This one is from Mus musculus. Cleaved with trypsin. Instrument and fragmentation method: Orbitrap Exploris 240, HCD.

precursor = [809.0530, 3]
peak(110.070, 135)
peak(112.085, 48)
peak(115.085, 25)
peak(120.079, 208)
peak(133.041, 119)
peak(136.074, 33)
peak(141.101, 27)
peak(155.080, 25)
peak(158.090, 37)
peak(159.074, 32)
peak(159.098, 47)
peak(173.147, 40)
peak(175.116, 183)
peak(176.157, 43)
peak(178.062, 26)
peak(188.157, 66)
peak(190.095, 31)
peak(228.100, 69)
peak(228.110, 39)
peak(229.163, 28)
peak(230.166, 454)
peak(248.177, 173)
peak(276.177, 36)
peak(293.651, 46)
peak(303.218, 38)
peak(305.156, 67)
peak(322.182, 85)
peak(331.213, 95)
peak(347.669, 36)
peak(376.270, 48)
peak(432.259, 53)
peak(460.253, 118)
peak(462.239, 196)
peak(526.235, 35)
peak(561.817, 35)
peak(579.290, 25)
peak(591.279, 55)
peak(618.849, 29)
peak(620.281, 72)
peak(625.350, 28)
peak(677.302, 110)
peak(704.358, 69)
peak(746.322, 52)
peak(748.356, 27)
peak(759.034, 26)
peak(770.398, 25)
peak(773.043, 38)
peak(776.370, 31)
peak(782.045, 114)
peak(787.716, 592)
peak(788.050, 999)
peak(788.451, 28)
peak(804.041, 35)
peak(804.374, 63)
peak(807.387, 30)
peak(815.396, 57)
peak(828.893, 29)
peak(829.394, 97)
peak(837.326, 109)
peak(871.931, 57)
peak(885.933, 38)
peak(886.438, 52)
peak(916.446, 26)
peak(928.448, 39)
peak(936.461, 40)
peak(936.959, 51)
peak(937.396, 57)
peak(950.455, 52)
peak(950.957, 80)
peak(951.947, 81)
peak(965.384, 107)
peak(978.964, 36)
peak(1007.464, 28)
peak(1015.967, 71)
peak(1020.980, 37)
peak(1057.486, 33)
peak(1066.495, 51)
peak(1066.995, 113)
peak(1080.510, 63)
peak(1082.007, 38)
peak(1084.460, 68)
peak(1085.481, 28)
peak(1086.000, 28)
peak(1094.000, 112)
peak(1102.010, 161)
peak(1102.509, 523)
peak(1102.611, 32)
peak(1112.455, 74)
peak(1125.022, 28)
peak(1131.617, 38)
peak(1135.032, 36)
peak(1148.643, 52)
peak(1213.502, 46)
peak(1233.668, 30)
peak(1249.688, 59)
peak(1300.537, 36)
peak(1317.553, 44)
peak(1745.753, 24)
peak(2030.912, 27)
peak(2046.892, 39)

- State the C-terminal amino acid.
  It is arginine (R).

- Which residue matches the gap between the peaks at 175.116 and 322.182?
  The residue matching the gap of 147.066 is phenylalanine (F), residue mass 147.068.

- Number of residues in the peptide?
  Its length is 16 residues.

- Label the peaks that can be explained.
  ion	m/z
immonium R-NH3	112.085
immonium F	120.079
immonium C(cam)	133.041
y1-NH3	158.090
y1	175.116
cleaved tag	230.166
a1	303.218
y2-NH3	305.156
y2	322.182
b1	331.213
a2	432.259
b2	460.253
y4-CH4SO	462.239
y4	526.235
y5-CH4SO	591.279
b3	620.281
b4	677.302
y6-CH4SO	704.358
precursor-CH4SO+++	787.716
precursor-CH4SO+++ isotope	788.050
b10++	829.394
b5	837.326
b11++	885.933
b11++ isotope	886.438
a6	937.396
b12++	950.455
b12++ isotope	950.957
b6	965.384
b13++	978.964
a7	1084.460
b7	1112.455
y8-CH4SO	1148.643
b8	1213.502
y9-CH4SO	1249.688
b9	1300.537

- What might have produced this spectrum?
  (+229.16)-TEC(+57.02)GC(+57.02)QFTSK(+229.16)LEGM(+15.99)FR, probability 99%

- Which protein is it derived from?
  Cullin-3 (Cul3, Q9JLV5), residues 460 to 475 (other genes whose proteins hold it: 1).